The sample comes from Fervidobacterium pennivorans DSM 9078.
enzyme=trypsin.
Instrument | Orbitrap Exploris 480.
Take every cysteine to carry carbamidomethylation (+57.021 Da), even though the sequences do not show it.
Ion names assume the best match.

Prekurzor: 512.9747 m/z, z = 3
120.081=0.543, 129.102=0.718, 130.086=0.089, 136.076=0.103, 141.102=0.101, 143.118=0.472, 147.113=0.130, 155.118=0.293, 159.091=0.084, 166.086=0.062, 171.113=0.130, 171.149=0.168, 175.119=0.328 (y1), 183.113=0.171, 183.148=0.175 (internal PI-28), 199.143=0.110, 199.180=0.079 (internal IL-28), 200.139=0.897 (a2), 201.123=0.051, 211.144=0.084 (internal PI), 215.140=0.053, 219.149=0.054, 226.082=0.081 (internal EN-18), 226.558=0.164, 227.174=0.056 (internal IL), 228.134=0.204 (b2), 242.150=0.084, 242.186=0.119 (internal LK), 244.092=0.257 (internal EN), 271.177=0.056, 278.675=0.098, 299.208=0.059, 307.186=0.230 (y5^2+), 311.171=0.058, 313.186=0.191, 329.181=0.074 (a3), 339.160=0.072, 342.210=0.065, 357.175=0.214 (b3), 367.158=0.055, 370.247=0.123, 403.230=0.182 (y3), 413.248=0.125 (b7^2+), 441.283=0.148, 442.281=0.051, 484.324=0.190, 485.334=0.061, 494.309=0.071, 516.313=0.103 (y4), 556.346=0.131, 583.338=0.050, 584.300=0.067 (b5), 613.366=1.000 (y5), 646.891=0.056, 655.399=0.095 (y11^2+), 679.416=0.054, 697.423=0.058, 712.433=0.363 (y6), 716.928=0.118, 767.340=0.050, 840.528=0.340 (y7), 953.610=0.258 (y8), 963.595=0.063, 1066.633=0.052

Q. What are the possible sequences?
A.
1. NIENILKVPILDR | 99%